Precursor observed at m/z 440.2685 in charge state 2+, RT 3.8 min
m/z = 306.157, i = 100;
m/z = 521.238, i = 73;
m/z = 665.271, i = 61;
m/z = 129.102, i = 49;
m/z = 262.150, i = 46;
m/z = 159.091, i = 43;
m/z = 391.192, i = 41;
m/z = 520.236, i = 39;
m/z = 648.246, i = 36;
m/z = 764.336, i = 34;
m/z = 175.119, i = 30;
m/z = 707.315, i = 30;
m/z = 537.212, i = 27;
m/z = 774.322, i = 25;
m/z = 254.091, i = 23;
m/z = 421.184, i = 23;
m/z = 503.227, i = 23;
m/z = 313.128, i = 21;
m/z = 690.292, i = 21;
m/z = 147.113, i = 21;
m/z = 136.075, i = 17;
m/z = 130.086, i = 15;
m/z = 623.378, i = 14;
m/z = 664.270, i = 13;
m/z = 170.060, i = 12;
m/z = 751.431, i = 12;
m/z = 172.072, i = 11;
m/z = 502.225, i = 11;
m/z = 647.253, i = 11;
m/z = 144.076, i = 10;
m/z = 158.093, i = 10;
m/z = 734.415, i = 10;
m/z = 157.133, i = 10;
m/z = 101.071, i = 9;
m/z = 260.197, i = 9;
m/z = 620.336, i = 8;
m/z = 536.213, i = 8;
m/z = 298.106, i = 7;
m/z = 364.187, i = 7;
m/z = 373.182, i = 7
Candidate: KQSLYLK
Certainty: 85%
Chemical formula: C41H70N10O11
Precursor mass error: -0.1 ppm
Intensity explained: 17%
Bonds covered: 4 of 6
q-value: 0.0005
Measured neutral mass: 878.522 Da
Peaks accounted for:
ion	m/z
y1-H2O	129.102
y1	147.113
imm. Y	136.075
y1-NH3	130.086
y5	623.378
y6	751.431
y6-NH3	734.415
imm. Q	101.071
y2	260.197
b5	620.336

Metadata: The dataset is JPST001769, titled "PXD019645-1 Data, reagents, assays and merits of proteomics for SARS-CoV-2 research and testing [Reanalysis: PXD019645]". Enzyme used for proteolysis: trypsin. For these measurements the instrument was Orbitrap Fusion Lumos.